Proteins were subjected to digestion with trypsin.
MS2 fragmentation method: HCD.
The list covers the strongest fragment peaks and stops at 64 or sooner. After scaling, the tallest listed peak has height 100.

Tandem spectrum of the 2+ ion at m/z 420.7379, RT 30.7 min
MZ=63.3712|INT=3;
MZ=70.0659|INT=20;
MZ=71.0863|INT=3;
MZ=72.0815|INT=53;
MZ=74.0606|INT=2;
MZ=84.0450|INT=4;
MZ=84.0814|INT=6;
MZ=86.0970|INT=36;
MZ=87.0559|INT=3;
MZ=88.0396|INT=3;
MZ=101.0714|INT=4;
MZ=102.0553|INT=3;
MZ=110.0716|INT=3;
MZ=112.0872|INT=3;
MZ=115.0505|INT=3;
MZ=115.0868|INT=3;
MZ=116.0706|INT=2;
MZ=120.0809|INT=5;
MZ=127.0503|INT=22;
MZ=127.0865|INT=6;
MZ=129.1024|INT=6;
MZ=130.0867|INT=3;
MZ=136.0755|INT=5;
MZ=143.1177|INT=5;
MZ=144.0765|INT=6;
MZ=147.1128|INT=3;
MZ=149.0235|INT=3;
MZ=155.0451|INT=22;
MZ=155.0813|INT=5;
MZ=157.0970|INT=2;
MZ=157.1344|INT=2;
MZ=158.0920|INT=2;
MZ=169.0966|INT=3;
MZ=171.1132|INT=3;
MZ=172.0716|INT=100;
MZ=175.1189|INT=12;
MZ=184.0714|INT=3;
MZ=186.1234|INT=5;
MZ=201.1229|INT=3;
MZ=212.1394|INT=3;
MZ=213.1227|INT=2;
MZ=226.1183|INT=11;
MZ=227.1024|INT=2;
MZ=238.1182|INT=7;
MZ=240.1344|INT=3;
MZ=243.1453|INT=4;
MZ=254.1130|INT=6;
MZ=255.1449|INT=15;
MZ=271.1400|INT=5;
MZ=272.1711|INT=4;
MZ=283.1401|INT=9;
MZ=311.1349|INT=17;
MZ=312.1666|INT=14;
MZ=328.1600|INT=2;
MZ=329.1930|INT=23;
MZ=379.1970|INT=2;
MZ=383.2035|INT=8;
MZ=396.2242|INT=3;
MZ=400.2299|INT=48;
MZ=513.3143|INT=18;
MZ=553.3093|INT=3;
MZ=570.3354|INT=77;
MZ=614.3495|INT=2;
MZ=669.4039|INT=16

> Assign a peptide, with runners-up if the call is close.
GNVGLAGPR [0.99]

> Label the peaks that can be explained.
m/z 70.0659: P immonium
m/z 72.0815: V immonium
m/z 86.0970: L/I immonium
m/z 87.0559: N immonium
m/z 112.0872: R-NH3 immonium
m/z 127.0865: internal GP-CO
m/z 129.1024: internal VG-CO
m/z 143.1177: internal GL-CO
m/z 144.0765: a2+
m/z 155.0451: b2-NH3+
m/z 155.0813: internal GP
m/z 157.0970: internal VG
m/z 158.0920: y1-NH3+
m/z 171.1132: internal GL
m/z 172.0716: b2+
m/z 175.1189: y1+
m/z 226.1183: internal AGP
m/z 243.1453: a3+
m/z 254.1130: b3-NH3+
m/z 255.1449: y2-NH3+
m/z 271.1400: b3+
m/z 272.1711: y2+
m/z 311.1349: b4-NH3+
m/z 312.1666: y3-NH3+
m/z 328.1600: b4+
m/z 329.1930: y3+
m/z 383.2035: y4-NH3+
m/z 400.2299: y4+
m/z 513.3143: y5+
m/z 553.3093: y6-NH3+
m/z 570.3354: y6+
m/z 669.4039: y7+

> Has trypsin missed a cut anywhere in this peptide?
None.

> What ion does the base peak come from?
That peak, m/z 172.0716, is b2+: the first 2 residues (GN), charge 1+.

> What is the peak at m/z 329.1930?
That peak, m/z 329.1930, is y3+: the last 3 residues (GPR), charge 1+.

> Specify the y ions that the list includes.
y1, y2, y3, y4, y5, y6 and y7.